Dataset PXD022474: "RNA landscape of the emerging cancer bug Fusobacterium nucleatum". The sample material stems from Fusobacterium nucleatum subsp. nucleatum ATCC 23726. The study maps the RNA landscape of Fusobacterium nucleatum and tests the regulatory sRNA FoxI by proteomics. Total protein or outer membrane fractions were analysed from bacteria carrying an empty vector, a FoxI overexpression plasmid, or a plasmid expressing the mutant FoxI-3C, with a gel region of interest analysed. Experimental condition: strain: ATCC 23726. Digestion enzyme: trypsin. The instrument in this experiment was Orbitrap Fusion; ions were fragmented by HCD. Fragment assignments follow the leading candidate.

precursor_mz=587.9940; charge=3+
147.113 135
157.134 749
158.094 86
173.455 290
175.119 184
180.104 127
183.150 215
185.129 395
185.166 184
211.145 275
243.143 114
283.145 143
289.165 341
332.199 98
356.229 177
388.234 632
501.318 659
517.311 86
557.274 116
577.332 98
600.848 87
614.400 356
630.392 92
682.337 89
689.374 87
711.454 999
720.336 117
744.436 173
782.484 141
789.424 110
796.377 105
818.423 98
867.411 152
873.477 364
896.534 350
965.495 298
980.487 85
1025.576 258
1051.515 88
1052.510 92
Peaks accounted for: 175.119: y1, 289.165: y3, 388.234: y4, 501.318: y5, 614.400: y6, 711.454: y7, 356.229: y7^2+, 782.484: y8, 896.534: y9, 1025.576: y10, 577.332: y11^2+, 789.424: y14^2+, 185.129: b2, 332.199: b3, 980.487: b8, 1051.515: b9, 158.094: y1-NH3, 157.134: a2, 183.150: int PL-CO, 211.145: int PL, 1052.510: b9 isotope
Best hit: ALFYNKENAPLIVGGR
P(correct): 99%
Modifications: none; Elemental formula: C81H128N22O22; Theoretical neutral mass: 1760.9574 Da; Cleavages seen: 12 of 15; Protein match: Pyruvate:ferredoxin (Flavodoxin) oxidoreductase (nifJ, A0A3P1VZP4); Organism: Fusobacterium nucleatum